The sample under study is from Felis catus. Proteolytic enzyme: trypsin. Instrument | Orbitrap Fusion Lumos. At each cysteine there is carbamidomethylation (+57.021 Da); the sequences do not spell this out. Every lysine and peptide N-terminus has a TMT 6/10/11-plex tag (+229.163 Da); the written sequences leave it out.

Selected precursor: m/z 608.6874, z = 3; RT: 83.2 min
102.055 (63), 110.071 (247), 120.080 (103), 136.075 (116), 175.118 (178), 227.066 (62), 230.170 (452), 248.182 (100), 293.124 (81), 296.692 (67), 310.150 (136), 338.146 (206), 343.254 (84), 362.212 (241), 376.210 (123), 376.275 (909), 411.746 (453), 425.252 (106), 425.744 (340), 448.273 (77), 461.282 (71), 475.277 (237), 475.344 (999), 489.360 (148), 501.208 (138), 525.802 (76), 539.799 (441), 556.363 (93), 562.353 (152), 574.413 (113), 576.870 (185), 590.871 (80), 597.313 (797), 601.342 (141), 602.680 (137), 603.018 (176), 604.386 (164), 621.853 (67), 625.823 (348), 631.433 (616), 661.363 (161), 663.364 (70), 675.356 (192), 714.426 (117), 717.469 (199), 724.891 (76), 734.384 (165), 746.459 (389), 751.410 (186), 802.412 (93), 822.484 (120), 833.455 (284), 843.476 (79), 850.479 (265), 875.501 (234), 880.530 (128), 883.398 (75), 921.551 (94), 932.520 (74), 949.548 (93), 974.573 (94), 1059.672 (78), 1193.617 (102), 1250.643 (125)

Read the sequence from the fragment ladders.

Charge 3+ and m/z 608.6874 put the neutral mass of the precursor at 1823.040 Da.

From the C-terminus, the y series, with water plus one proton (19.018) as its origin:
y1 376.275: +357.257 = K(+229.16)
y2 475.344: +99.069 = V
y3 574.413: +99.069 = V
y4 631.433: +57.020 = G
y5 746.459: +115.026 = D
y6 875.501: +129.042 = E
y7 974.573: +99.072 = V
Gap from the last y ion to MH+: 849.47 = a gap, left open

From the N-terminus, the b series, with one proton (1.007) as its origin:
b(n) 751.410: +750.403 = a gap, left open
b(n) 850.479: +99.069 = V
b(n) 949.548: +99.069 = V
b(n) 1193.617: +244.069 = a gap, perhaps D + E, or M(+15.99) + P
b(n) 1250.643: +57.026 = G
Last b -> MH+ - H2O (whole peptide): 555.39 = a gap, left open

The steps fix [750.403 Da]VVEDGVVK, where a mass stands for residues that they leave open.

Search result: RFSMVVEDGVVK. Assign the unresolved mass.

- (+229.16)-RFSM: calculated 750.405, observed 750.403
Total: 1823.038 Da calculated, 1823.040 Da from the precursor.

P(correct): 99%
Marked peaks: 376.275 [y1]; 475.344 [y2]; 574.413 [y3]; 631.433 [y4]; 746.459 [y5]; 875.501 [y6]; 974.573 [y7]; 751.410 [b4]; 376.210 [b4^2+]; 850.479 [b5]; 425.744 [b5^2+]; 949.548 [b6]; 475.277 [b6^2+]; 539.799 [b7^2+]; 1193.617 [b8]; 597.313 [b8^2+]; 1250.643 [b9]; 625.823 [b9^2+]; 675.356 [b10^2+]; 724.891 [b11^2+]; 734.384 [b4-17]; 833.455 [b5-17]; 932.520 [b6-17]; 822.484 [a5]; 921.551 [a6]; 602.680 [precursor-18^3+]; 102.055 [imm E]; 120.080 [imm F]; 230.170 [cleaved tag]; 603.018 [precursor-18^3+ M+1]